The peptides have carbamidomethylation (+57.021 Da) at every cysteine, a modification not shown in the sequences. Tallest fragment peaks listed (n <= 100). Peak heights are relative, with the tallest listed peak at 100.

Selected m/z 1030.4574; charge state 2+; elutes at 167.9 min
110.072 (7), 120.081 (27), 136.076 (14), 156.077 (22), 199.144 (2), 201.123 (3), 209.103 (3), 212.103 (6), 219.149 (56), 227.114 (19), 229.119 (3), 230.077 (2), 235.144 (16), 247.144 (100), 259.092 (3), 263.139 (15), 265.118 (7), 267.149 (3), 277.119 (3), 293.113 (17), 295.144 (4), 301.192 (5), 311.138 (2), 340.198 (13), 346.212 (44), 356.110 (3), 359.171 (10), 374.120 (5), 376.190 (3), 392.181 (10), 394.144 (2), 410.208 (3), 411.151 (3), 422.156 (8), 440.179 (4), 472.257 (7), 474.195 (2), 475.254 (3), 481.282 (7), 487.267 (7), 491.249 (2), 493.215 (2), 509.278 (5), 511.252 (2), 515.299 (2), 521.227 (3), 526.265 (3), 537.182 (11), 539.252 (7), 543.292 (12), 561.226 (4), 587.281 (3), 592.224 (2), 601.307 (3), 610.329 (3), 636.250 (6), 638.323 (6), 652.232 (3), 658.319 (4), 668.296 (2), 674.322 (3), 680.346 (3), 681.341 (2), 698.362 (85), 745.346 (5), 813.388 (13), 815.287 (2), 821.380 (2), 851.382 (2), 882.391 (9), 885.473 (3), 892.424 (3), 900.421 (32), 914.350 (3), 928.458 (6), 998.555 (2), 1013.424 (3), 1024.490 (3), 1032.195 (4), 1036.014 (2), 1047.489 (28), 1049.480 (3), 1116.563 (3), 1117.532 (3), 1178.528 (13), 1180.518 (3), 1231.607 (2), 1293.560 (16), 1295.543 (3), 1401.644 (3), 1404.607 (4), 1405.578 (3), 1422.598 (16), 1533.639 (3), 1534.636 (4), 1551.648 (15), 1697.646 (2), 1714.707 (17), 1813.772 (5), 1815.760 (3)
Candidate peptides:
1) FVVYEEDMFSDPNFLAH, probability 99%
Molecular formula: C96H130N20O29S | Calculated mass: 2058.9033 Da | Bonds covered: 15 of 16 | From protein: 1-phosphatidylinositol 4,5-bisphosphate phosphodiesterase gamma-2 (PLCG2, P16885) | Protein positions: 1134-1150 | Taxon: Homo sapiens | Residues the ladder does not order: F1-V2
Ion assignments:
156.077 → y1+
227.114 → y2+
340.198 → y3+
487.267 → y4+
601.307 → y5+
698.362 → y6+
813.388 → y7+
900.421 → y8+
1047.489 → y9+
1178.528 → y10+
1293.560 → y11+
1422.598 → y12+
1551.648 → y13+
1714.707 → y14+
1813.772 → y15+
247.144 → b2+
346.212 → b3+
509.278 → b4+
638.323 → b5+
882.391 → b7+
1013.424 → b8+
209.103 → y2-H2O+
681.341 → y6-NH3+
1405.578 → y12-NH3+
1533.639 → y13-H2O+
219.149 → a2+
481.282 → a4+
199.144 → int(VV)
212.103 → int(PN)
235.144 → int(VY-CO)
259.092 → int(EE)
263.139 → int(VY)
265.118 → int(YE-CO)
293.113 → int(YE)
356.110 → int(EED-H2O)
359.171 → int(PNF)
374.120 → int(EED)
392.181 → int(VYE)
394.144 → int(DMF)
422.156 → int(YEE)
472.257 → int(PNFL)
474.195 → int(DPNF)
491.249 → int(VVYE)
521.227 → int(VYEE)
537.182 → int(YEED)
543.292 → int(PNFLA)
110.072 → H immonium
120.081 → F immonium
136.076 → Y immonium
1534.636 → y13-H2O+ M+1

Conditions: The material is from Homo sapiens. Experimental condition: material: formalin-fixed paraffin-embedded tumor tissue; clinical group: diffuse large B-cell lymphoma; mixed: patient tumor and super-SILAC cell line standard; extract: tryptic peptides, strong anion exchange fractionation. The method of fragmentation was HCD.